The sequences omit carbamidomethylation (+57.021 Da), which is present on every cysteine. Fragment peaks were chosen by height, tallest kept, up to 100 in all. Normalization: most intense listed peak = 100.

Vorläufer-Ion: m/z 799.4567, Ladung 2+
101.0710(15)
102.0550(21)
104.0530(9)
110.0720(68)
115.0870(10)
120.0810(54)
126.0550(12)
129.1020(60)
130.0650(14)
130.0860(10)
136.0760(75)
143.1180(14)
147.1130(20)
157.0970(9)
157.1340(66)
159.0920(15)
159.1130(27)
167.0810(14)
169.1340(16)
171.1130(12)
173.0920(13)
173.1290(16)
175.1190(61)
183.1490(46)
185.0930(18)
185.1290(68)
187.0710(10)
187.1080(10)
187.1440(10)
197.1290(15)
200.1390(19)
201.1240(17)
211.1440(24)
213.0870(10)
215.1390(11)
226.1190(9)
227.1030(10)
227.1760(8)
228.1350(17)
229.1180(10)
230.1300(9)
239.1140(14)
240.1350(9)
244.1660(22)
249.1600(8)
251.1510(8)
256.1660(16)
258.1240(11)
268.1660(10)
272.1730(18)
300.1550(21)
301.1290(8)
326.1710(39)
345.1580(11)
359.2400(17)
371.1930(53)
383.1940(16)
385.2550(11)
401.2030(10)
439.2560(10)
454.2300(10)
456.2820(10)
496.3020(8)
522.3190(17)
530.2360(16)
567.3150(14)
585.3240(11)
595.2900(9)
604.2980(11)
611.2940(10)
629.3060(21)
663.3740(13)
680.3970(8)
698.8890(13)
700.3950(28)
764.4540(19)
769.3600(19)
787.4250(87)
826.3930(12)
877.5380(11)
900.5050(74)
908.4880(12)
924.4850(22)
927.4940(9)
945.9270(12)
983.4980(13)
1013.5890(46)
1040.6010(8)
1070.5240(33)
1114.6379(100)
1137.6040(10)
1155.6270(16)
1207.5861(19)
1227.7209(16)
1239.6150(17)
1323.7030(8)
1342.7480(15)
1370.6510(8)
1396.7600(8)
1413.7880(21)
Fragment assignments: y1+ +R at 175.1190; y3+ +AL at 359.2400; y4+ +H at 496.3020; y6+ +GF at 700.3950; y7+ +S at 787.4250; y8+ +L at 900.5050; y9+ +L at 1013.5890; y10+ +T at 1114.6379; y11+ +I at 1227.7209; y12+ +D at 1342.7480; y13+ +A at 1413.7880; b2+ +AI at 185.1290; b3+ +A at 256.1660; b4+ +D at 371.1930; b6+ +IT at 585.3240; y13-NH3+ at 1396.7600; y13-NH3++ at 698.8890; b6-H2O+ at 567.3150; b7-H2O+ at 680.3970; a2+ at 157.1340; LS-CO internal at 173.1290; AD internal at 187.0710; IT-CO internal at 187.1440; IT-H2O internal at 197.1290; LS internal at 201.1240; IT internal at 215.1390; LL internal at 227.1760; DI internal at 229.1180; IAD internal at 300.1550; ADIT internal at 401.2030; H immonium at 110.0720; F immonium at 120.0810
Possible peptides:
  AIADITLLSGFHALR [confident, 99%]
Elemental formula: C73H120N20O20
Calculated monoisotopic mass: 1596.8988 Da
Cleavages seen: 11 of 14
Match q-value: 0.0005
Precursor neutral mass: 1596.899 Da
Peptide ends: one end was not made by the enzyme
Residues the ladder does not order: A1-I2, G10-F11, A13-L14

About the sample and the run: Protease for the digest: trypsin. Instrument: Q Exactive HF-X.